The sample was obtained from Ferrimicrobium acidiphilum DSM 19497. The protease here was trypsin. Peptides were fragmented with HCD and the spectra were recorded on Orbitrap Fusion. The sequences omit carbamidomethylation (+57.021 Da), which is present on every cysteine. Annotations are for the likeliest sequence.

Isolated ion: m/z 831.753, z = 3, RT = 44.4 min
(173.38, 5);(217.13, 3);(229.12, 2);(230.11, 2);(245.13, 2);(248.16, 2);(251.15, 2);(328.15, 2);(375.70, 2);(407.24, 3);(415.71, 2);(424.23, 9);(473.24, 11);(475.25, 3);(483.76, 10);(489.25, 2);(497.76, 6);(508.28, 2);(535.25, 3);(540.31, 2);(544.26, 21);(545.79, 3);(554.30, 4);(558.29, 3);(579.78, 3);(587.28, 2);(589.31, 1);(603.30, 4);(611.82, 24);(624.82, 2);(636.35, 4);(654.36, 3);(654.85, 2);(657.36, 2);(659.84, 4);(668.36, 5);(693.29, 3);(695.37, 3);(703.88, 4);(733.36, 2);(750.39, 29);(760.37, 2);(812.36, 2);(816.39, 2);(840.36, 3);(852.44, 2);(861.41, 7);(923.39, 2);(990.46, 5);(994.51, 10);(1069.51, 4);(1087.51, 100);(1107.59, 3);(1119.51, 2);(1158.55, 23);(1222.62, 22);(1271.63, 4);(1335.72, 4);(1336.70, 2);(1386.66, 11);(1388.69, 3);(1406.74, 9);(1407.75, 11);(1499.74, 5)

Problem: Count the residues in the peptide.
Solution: 21 residues long.

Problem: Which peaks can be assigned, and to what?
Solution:
248.16 → y2
558.29 → y4
760.37 → y5
861.41 → y6
990.46 → y7
1087.51 → y8
544.26 → y8++
1158.55 → y9
579.78 → y9++
1271.63 → y10
1386.66 → y11
1499.74 → y12
251.15 → b2
407.24 → b4
508.28 → b5
636.35 → b6
750.39 → b7
375.70 → b7++
424.23 → b8++
994.51 → b9
497.76 → b9++
1107.59 → b10
554.30 → b10++
1222.62 → b11
611.82 → b11++
1335.72 → b12
668.36 → b12++
1406.74 → b13
703.88 → b13++
1069.51 → y8-H2O
535.25 → y8-H2O++
733.36 → b7-NH3
415.71 → b8-NH3++
489.25 → b9-NH3++
545.79 → b10-NH3++
603.30 → b11-NH3++
659.84 → b12-NH3++
217.13 → int. PF-CO
229.12 → int. LD
230.11 → int. TQ
245.13 → int. PF
328.15 → int. PET
473.24 → int. PFLD
657.36 → int. PFLDLA
693.29 → int. PETW(+15.99)Y
840.36 → int. PETW(+15.99)YF
1407.75 → b13 isotope

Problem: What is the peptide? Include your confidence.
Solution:
* LHGVTQNPFLDLAPETW(+15.99)YFTK (90%)

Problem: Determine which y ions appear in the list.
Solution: y2, y4, y5, y6, y7, y8, y9, y10, y11 and y12.

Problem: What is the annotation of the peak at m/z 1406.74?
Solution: m/z 1406.74 is assigned as b13, that is, the first 13 residues (LHGVTQNPFLDLA), charge 1+.

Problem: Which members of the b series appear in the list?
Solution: b2, b4, b5, b6, b7, b8, b9, b10, b11, b12 and b13.

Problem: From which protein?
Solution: Bacterial extracellular solute-binding protein (FEAC_09250, A0A0D8FVB3), residues 592 to 612.